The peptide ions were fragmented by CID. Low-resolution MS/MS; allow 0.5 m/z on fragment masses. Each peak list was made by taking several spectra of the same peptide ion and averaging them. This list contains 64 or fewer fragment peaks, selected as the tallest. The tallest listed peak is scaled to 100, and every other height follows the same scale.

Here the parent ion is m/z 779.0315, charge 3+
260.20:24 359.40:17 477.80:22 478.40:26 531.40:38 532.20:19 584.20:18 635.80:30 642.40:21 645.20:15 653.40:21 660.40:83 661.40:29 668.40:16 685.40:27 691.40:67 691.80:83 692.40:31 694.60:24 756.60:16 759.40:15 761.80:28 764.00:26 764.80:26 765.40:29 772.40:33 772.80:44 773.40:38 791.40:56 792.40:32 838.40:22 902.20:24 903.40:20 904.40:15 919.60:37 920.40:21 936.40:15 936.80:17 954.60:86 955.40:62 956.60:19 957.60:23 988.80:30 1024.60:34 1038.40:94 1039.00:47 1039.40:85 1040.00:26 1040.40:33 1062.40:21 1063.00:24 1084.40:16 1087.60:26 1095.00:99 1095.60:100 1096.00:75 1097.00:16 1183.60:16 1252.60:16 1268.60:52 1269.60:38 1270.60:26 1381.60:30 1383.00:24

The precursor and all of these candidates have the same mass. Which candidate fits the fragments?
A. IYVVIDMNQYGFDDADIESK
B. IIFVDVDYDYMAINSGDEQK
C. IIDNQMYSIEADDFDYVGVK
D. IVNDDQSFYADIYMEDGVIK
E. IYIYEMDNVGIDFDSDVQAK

Candidate D. b and y ions matched to peaks: 3 for A, 2 for B, 2 for C, 13 for D and 2 for E.

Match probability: 99%
Ions assigned: 1095.00 b19++ | 1038.40 b18++ | 954.60 y8 | 691.80 b12++ | 660.40 y6 | 955.40 y8 iso1 | 791.40 y7 | 1268.60 b11 | 531.40 y5 | 1269.60 b11 iso1 | 919.60 b8 | 772.40 b7 | 792.40 y7 iso1 | 1381.60 b12 | 661.40 y6 iso1 | 685.40 b6 | 764.00 b13-H2O++ | 260.20 y2 | 838.40 b14++ | 477.80 y8++ | 642.40 y6-H2O | 920.40 b8 iso1 | 1062.40 y18++ | 359.40 y3 | 668.40 b6-NH3